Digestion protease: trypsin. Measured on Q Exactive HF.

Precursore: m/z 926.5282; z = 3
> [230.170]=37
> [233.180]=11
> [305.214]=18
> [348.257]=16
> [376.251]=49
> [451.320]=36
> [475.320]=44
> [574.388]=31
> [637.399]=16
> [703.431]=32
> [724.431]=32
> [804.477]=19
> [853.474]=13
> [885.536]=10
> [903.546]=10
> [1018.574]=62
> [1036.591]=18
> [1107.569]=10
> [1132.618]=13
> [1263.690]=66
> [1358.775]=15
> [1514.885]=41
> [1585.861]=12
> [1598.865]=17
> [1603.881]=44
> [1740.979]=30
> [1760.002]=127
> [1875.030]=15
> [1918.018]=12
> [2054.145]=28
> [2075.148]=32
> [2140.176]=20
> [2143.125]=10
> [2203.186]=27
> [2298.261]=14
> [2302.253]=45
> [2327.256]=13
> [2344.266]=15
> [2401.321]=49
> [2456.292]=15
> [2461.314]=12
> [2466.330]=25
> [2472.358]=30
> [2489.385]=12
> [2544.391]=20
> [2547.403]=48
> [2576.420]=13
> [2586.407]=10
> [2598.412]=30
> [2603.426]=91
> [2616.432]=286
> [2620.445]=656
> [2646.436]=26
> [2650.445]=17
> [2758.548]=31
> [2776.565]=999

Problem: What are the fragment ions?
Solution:
305.214  cleaved tag
348.257  a1
376.251  b1
451.320  y1
475.320  b2
574.388  b3
637.399  y2
703.431  b4
724.431  y3
804.477  b5
853.474  y4
885.536  b6-H2O
903.546  b6
1018.574  b7
1132.618  b8
1263.690  y8
1358.775  b10
1514.885  b11
1740.979  b13
1760.002  y12
1875.030  y13
2054.145  b16
2075.148  y15
2327.256  b18

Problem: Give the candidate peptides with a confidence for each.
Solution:
1) (tmtpro)-AVVETVDNLLRPEALESWK(tmtpro) (high)